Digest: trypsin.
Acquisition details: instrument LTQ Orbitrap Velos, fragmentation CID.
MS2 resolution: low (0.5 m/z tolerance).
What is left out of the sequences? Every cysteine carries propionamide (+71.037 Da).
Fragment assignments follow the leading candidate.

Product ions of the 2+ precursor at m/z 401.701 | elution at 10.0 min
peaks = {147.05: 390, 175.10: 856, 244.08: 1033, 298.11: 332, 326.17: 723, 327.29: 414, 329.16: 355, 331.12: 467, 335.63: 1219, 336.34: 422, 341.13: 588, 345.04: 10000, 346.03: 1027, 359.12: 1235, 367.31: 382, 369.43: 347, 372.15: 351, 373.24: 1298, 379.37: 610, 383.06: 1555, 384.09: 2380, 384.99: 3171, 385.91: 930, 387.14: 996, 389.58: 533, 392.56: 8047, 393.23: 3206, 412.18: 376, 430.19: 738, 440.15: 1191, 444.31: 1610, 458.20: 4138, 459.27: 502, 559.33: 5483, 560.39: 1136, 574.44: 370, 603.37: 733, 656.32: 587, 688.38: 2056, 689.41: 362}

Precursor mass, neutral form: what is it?
801.387 Da, which is the difference m/z − 1.00728 multiplied by 2.

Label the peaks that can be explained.
mz,ion
147.05,y1+
244.08,b3+
331.12,a4+
341.13,b4-H2O+
345.04,y3+ or y6++
359.12,b4+
373.24,y7++
392.56,precursor-H2O++
430.19,a5+
440.15,b5-H2O+
444.31,y4+
458.20,b5+
459.27,b5+ 13C
559.33,y5+
560.39,y5+ 13C
656.32,b7+
688.38,y6+
689.41,y6+ 13C

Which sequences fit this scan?
GGEDVPTK (confidence 99%)

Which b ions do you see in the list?
b3, b4, b5 and b7.

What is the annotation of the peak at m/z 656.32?
Identity of m/z 656.32: b7+ - the first 7 residues (GGEDVPT), charge 1+.